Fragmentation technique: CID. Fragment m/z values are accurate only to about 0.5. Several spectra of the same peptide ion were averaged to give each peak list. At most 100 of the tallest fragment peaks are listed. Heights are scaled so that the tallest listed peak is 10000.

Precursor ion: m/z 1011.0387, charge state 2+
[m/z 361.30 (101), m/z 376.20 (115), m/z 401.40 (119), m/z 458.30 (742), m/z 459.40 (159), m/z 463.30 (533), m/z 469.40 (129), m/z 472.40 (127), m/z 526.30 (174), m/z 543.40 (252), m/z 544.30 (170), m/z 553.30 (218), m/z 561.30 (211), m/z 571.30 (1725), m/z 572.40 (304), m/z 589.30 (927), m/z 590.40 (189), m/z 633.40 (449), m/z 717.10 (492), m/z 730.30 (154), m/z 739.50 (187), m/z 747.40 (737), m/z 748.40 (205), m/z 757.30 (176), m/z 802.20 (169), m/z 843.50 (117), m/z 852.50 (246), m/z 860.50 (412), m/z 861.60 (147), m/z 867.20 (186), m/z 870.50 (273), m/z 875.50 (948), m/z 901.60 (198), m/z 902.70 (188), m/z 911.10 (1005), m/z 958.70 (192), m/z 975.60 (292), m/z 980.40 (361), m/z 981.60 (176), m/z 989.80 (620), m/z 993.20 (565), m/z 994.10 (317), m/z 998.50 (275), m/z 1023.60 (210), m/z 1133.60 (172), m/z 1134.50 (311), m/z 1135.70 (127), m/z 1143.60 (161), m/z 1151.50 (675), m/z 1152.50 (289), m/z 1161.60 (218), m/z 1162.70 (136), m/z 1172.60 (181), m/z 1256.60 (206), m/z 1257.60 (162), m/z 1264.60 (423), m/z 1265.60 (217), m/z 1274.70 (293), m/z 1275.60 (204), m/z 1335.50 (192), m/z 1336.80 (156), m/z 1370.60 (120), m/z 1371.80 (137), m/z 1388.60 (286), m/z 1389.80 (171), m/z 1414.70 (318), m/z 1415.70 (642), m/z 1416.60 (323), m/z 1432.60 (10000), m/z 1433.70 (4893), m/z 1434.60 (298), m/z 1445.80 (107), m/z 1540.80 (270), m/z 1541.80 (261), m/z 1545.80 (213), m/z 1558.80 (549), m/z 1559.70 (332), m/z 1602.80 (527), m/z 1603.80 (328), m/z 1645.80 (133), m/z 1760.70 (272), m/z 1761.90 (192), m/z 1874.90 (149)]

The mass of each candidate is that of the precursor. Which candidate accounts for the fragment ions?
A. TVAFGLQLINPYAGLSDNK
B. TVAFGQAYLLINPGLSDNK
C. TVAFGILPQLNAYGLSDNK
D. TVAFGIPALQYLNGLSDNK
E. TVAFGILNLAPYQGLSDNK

D
Matched ions (b and y): 18 for A, 15 for B, 19 for C, 28 for D and 17 for E.

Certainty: 0.99
Annotated peaks:
| m/z | ion |
|---|---|
| 458.30 | b_5-H2O |
| 459.40 | b_5-H2O isotope |
| 463.30 | y_4 |
| 561.30 | a_6 |
| 571.30 | b_6-H2O |
| 572.40 | b_6-H2O isotope |
| 589.30 | b_6 |
| 590.40 | b_6 isotope |
| 633.40 | y_6 |
| 717.10 | y_13++ |
| 747.40 | y_7 |
| 748.40 | y_7 isotope |
| 852.50 | b_9-H2O |
| 860.50 | y_8 |
| 861.60 | y_8 isotope |
| 870.50 | b_9 |
| 875.50 | y_16++ |
| 911.10 | y_17++ |
| 980.40 | b_10-H2O |
| 998.50 | b_10 |
| 1023.60 | y_9 |
| 1134.50 | y_10-NH3 |
| 1135.70 | y_10-NH3 isotope |
| 1151.50 | y_10 |
| 1152.50 | y_10 isotope |
| 1161.60 | b_11 |
| 1162.70 | b_11 isotope |
| 1256.60 | b_12-H2O |
| 1264.60 | y_11 |
| 1265.60 | y_11 isotope |
| 1274.70 | b_12 |
| 1275.60 | b_12 isotope |
| 1388.60 | b_13 |
| 1414.70 | y_13-H2O |
| 1415.70 | y_13-NH3 |
| 1416.60 | y_13-NH3 isotope |
| 1432.60 | y_13 |
| 1433.70 | y_13 isotope |
| 1540.80 | b_15-H2O |
| 1545.80 | y_14 |
| 1558.80 | b_15 |
| 1559.70 | b_15 isotope |
| 1602.80 | y_15 |
| 1603.80 | y_15 isotope |
| 1760.70 | b_17 |